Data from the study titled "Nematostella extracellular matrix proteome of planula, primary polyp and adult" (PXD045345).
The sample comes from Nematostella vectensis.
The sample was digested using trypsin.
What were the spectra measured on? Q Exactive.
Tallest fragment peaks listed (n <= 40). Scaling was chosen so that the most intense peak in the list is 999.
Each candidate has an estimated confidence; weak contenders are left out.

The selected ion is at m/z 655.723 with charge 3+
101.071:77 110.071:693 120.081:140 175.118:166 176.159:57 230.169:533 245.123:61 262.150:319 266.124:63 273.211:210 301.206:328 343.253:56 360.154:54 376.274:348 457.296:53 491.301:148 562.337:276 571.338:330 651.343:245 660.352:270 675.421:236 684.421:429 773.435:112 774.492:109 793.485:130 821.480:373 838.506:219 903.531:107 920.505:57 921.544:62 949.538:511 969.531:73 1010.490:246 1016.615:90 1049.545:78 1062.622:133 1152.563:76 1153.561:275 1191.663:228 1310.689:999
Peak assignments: 376.27 y(1) +K(+229.16), 491.30 y(2) +D, 562.34 y(3) +A, 675.42 y(4) +L, 774.49 y(5) +V, 903.53 y(6) +E, 1016.62 y(7) +L, 457.30 b(2) +(+229.16)-NI, 571.34 b(3) +N, 684.42 b(4) +I, 821.48 b(5) +H, 949.54 b(6) +Q, 1062.62 b(7) +L, 1191.66 b(8) +E, 793.49 a(5), 921.54 a(6), 266.12 internal HQ, 101.07 imm(Q), 110.07 imm(H), 230.17 whole tag
Suggested sequence: (+229.16)-NINIHQLEVLADK(+229.16) (98%)
Modifications: a TMT 6/10/11-plex tag on the N-terminus and a TMT 6/10/11-plex tag on K13; Formula: C82[13C]8H151N21[15N]2O25; Theoretical neutral mass: 1964.1461 Da; Matched intensity: 55%; Bonds covered: 11 of 12; Protein: Vitellogenin (NEMVEDRAFT_v1g205229, A7S177); Order not shown by the fragments: N1-I2